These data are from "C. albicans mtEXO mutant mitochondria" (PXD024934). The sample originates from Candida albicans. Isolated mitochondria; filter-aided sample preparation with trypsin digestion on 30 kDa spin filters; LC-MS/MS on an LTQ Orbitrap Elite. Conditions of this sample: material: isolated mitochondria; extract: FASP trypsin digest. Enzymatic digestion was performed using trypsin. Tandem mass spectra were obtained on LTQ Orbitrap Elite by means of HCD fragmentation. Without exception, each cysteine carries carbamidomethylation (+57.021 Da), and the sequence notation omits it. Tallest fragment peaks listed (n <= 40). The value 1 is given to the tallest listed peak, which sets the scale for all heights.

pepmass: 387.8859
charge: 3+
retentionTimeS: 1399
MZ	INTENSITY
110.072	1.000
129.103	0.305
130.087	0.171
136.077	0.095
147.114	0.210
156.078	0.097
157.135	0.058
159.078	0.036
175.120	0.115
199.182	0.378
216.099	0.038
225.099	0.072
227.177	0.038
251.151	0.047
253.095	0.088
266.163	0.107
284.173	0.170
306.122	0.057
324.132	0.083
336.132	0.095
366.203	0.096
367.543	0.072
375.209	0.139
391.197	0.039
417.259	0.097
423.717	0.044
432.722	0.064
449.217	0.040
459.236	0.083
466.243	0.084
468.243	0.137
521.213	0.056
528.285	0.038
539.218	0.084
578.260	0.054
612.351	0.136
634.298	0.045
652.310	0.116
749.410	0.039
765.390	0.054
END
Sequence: LIADHSQIHK (confidence 0.99)
Calculated monoisotopic mass: 1160.6302 Da
Error: +4.9 ppm
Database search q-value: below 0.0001
From protein: Hgt17p (HGT17, A0A1D8PL74)
Protein positions: 555-564
Assigned peaks:
- immonium H, 110.072
- a2, 199.182
- y1-H2O, 129.103
- y1, 147.114
- y1-NH3, 130.087
- y2, 284.173
- y6^2+, 375.209
- y8^2+, 468.243
- y5, 612.351
- y2-H2O, 266.163
- y6-H2O^2+, 366.203
- internal DH, 253.095
- internal HSQI, 466.243
- internal ADH, 324.132
- y8-H2O^2+, 459.236
- internal HS, 225.099
- y7^2+, 432.722
- b7, 765.390
- internal IH, 251.151
- y7-H2O^2+, 423.717
- y6, 749.410
- internal SQ, 216.099
- b2, 227.177